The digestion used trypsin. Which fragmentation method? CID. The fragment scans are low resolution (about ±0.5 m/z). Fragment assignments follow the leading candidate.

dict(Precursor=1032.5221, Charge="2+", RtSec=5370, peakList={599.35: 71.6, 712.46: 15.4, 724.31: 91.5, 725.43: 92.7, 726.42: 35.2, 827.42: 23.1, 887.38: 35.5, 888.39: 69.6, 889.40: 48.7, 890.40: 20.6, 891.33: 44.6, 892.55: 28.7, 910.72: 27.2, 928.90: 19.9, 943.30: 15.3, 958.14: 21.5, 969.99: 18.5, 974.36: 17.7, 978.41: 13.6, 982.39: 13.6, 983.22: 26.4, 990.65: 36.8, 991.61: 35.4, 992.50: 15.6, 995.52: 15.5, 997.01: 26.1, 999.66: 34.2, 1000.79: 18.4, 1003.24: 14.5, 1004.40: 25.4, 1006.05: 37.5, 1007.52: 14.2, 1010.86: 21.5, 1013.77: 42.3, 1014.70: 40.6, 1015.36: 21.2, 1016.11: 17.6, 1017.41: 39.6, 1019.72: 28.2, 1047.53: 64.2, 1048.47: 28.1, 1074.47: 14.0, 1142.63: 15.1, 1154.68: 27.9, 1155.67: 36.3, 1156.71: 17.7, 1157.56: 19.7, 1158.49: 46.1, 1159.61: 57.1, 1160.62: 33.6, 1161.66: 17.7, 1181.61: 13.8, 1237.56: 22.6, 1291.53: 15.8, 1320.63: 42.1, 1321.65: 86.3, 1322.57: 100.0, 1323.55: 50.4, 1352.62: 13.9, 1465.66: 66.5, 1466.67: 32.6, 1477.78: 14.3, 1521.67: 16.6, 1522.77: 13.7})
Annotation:
599.35	y5
712.46	y6
827.42	y7
887.38	b8-NH3
910.72	y16++
990.65	y8
1017.41	b9
1047.53	y9
1048.47	y9 iso1
1074.47	b10
1142.63	y10-H2O
1160.62	y10
1161.66	y10 iso1
1237.56	b11
1291.53	y11
1352.62	b12
1465.66	b13
1466.67	b13 iso1
1521.67	y13
1522.77	y13 iso1
Proposed peptide: MIQAVDDMLGYDIPELLK (0.99)
Formula: C92H150N20O29S2; Explained intensity: 29%; Bonds covered: 9 of 17; Order taken from the database: M1-I2, Q3-V5, P14-K18